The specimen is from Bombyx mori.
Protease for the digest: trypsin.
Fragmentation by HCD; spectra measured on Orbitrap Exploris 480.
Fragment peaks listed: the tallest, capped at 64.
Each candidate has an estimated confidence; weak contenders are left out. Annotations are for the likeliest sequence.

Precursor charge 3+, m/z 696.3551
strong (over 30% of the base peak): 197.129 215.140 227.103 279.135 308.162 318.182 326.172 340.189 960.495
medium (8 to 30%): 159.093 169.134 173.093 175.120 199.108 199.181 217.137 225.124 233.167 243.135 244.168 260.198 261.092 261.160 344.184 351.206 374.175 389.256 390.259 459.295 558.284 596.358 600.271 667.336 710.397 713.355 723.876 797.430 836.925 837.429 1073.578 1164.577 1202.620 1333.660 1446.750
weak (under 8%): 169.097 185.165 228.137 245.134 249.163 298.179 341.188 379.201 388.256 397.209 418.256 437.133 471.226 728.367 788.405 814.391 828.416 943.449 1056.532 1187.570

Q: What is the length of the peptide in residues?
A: Length: 18 residues.

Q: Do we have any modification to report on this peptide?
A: No modifications to list.

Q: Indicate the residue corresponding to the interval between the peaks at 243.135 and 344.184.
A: A gap of 101.049 fits threonine (T), residue mass 101.048.

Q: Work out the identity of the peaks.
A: 260.198 [y(2) +LK]; 388.256 [y(3) +Q]; 459.295 [y(4) +A]; 596.358 [y(5) +H]; 710.397 [y(6) +N]; 797.430 [y(7) +S]; 960.495 [y(8) +Y]; 1073.578 [y(9) +L]; 1202.620 [y(10) +E]; 1333.660 [y(11) +M]; 667.336 [y(11)++]; 1446.750 [y(12) +L]; 723.876 [y(12)++]; 788.405 [y(13)++ +E]; 836.925 [y(14)++ +P]; 243.135 [b(2) +EL]; 344.184 [b(3) +T]; 828.416 [y(14)-NH3++]; 225.124 [b(2)-H2O]; 326.172 [b(3)-H2O]; 397.209 [b(4)-H2O]; 215.140 [a(2)]; 169.097 [int AP]; 173.093 [int TA]; 199.108 [int PE-CO]; 217.137 [int LM-CO]; 227.103 [int PE]; 245.134 [int LM]; 261.092 [int ME]; 340.189 [int PEL]; 374.175 [int ELM]; 471.226 [int PELM]; 600.271 [int PELME]; 713.355 [int PELMEL]; 837.429 [y(14)++ isotope]

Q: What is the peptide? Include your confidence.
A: ELTAPELMELYSNHAQLK, probability 99%

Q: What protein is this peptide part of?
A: Phenylalanine--tRNA ligase beta subunit (FRSB, E0D4V7), residues 190 to 207.

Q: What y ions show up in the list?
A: y2, y3, y4, y5, y6, y7, y8, y9, y10, y11, y12, y13 and y14.

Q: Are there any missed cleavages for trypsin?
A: No site was missed.

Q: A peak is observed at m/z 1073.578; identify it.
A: m/z 1073.578 is identified as y(9), representing the last 9 residues (LYSNHAQLK), charge 1+.